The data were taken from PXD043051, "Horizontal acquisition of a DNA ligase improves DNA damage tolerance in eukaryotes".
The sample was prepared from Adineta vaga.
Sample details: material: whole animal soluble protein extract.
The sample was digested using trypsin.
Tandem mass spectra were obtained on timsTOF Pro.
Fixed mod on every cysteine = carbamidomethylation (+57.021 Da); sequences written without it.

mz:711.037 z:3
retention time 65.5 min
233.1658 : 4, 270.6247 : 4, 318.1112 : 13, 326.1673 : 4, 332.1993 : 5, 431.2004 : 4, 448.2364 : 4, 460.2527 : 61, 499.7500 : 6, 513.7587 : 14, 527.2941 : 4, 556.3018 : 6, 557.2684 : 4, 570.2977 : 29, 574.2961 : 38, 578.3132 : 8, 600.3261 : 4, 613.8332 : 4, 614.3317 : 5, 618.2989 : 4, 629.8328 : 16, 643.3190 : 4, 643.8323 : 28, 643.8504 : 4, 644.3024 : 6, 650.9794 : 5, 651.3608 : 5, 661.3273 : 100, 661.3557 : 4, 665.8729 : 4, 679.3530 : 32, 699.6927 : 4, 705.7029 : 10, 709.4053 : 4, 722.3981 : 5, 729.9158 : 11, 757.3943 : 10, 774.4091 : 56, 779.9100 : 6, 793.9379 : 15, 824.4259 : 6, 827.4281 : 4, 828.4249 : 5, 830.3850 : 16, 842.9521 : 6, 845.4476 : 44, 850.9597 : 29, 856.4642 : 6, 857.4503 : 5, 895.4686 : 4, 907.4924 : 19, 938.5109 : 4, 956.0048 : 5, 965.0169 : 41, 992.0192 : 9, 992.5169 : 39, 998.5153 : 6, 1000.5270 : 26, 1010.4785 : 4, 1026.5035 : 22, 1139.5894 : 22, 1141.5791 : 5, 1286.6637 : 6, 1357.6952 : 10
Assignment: MADINERPVIFALSNPTSR (confidence 50%); else MADLNERPVIFALSNPTSR (confidence 50%)
Precursor neutral mass: 2130.089 Da
Marked peaks for the leading candidate: [(460.2527, "y4"), (574.2961, "y5"), (661.3273, "y6"), (774.4091, "y7"), (845.4476, "y8"), (992.5169, "y9"), (651.3608, "y12^2"), (793.9379, "y14^2"), (850.9597, "y15^2"), (907.4924, "y16^2"), (965.0169, "y17^2"), (1000.5270, "y18^2"), (318.1112, "b3"), (431.2004, "b4"), (830.3850, "b7"), (1026.5035, "b9"), (513.7587, "b9^2"), (1139.5894, "b10"), (570.2977, "b10^2"), (1286.6637, "b11"), (643.8323, "b11^2"), (1357.6952, "b12"), (679.3530, "b12^2"), (557.2684, "y5-NH3"), (643.3190, "y6-H2O"), (644.3024, "y6-NH3"), (828.4249, "y8-NH3"), (956.0048, "y17-H2O^2"), (992.0192, "y18-NH3^2"), (998.5153, "a9"), (332.1993, "int. IFA")]